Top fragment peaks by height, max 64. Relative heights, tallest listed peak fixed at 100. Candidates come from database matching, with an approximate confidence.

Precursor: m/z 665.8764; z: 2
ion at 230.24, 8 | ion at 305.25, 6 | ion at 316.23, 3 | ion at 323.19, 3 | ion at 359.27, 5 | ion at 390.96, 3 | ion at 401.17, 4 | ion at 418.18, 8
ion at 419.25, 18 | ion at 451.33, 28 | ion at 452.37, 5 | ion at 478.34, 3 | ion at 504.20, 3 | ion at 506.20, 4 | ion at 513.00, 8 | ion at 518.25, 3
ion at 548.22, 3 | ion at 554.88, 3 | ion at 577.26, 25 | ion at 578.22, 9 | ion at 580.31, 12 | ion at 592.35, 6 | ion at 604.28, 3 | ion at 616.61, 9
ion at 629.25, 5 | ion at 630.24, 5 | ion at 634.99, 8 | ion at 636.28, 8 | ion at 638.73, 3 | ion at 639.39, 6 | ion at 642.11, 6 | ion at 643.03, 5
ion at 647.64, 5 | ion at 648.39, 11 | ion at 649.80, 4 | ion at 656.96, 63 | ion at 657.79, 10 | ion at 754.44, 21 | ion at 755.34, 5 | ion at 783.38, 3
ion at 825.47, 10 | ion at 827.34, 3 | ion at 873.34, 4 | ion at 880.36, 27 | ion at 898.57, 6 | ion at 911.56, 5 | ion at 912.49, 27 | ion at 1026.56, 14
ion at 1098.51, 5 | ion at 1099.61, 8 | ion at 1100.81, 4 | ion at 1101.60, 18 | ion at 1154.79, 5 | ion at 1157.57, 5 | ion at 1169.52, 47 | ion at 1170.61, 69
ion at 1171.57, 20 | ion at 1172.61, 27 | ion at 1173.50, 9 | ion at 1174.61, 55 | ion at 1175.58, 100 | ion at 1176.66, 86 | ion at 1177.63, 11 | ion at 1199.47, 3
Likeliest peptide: [+304.2071]-NSASSEK[+304.2071], 95%
Chemical formula: C43[13C]14H97N11[15N]4O20
Precursor error: -0.2 ppm
Cleavages seen: 5 of 6
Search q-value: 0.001
Protein match: E3 ubiquitin-protein ligase RBBP6 (RBBP6, Q7Z6E9)
Residues: 1394-1400
Neutral mass: 1329.738 Da
Residues whose order the peaks leave open: none
Annotation: parent-H2O^2 at 656.96; y1 at 451.33; y6 at 912.49; b6 at 880.36; b3 at 577.26; y4 at 754.44; b1 at 419.25; y2 at 580.31; y5 at 825.47; b3+i at 578.22; y1+i at 452.37; y4+i at 755.34; b2 at 506.20; a2 at 478.34

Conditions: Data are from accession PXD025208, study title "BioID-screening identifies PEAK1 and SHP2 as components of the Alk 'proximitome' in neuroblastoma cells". The sample material stems from Homo sapiens. Experimental condition: strain: neuroblastoma cell line expressing inducible ALK-BirA*; material: cells; extract: streptavidin pull-down of biotinylated proteins. Peptides were generated by digestion with trypsin. Fragmentation was carried out by CID, with Orbitrap Fusion Lumos as the instrument. Low-resolution MS/MS; allow 0.5 m/z on fragment masses.